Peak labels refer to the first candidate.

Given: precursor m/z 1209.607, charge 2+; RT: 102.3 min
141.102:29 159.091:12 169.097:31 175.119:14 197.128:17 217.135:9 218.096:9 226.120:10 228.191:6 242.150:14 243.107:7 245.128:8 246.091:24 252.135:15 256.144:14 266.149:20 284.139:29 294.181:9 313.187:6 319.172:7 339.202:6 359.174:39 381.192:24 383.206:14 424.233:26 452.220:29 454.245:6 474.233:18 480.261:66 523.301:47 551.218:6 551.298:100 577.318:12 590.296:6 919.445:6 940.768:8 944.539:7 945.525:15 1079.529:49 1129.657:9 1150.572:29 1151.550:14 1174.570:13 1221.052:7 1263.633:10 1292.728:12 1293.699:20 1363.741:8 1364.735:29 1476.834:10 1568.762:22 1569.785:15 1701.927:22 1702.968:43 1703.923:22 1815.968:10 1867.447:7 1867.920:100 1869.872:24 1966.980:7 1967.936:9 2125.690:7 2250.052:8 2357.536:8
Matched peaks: {"y_1": 175.119, "y_3": 319.172, "y_10": 1079.529, "y_11": 1150.572, "y_12": 1263.633, "y_18": 1867.920, "y_19": 1966.980, "b_2": 169.097, "b_3": 266.149, "b_5": 551.298, "y_2-NH3": 245.128, "a_2": 141.102, "a_5": 523.301, "PPW internal": 381.192, "PWV internal": 383.206, "WVPA internal": 454.245, "PPWV internal": 480.261, "immonium W": 159.091}
Putative peptide: APPWVPAMGFTLAPSLGC(cam)FVGSR
ID confidence: probable, 90%
PTMs: carbamidomethylation on C18
Molecular formula: C112H168N28O28S2
Calculated mass: 2417.2024 Da
Bond coverage: 9 of 22
Protein: Translocator protein (TSPO, P30536)
Location: 2-24
Species: Homo sapiens
Order taken from the database: A1-P2, P6-T11, P14-V20, G21-S22

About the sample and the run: Material from Homo sapiens was analysed. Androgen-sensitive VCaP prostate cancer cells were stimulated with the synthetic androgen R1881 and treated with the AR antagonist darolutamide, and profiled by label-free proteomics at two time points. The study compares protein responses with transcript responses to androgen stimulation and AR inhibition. The sample: strain: VCaP; material: prostate cancer cell line. Peptides were produced with trypsin as the protease. Fragmentation by HCD; spectra measured on Q Exactive Plus.